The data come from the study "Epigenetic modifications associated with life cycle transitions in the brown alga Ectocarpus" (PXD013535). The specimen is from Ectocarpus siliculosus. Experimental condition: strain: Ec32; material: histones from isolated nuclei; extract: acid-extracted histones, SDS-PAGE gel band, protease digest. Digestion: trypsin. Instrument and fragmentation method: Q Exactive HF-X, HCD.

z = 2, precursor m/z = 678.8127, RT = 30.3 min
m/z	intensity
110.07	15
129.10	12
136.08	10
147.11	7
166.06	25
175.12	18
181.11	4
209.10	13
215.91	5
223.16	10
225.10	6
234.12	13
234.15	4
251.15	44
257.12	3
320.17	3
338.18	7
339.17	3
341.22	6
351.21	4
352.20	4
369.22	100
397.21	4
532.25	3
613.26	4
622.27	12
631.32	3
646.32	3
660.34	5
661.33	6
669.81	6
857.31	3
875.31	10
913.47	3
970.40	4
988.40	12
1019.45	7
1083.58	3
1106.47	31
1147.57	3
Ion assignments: 110.07 -> imm. H, 175.12 -> y1, 223.16 -> a2, 225.10 -> int. HS, 251.15 -> b2, 320.17 -> b3-H2O, 338.18 -> b3, 351.21 -> y3-H2O, 352.20 -> y3-NH3, 369.22 -> y3, 613.26 -> y11-H2O²⁺, 622.27 -> y11²⁺, 631.32 -> y5, 669.81 -> parent-H2O²⁺, 970.40 -> b9-H2O, 988.40 -> b9, 1019.45 -> y9, 1106.47 -> y10
Candidates, best first:
#1 IHSGESDFDPPR (prob. 99%)
Chemical formula: C58H85N17O21 | Calculated monoisotopic mass: 1355.6106 Da | Matched intensity: 66% | From protein: Haloacid dehalogenase-like hydrolase (Esi_0080_0016, D7G792) | Protein positions: 280-291 | Stretches of unproven order: G4-D7, F8-D9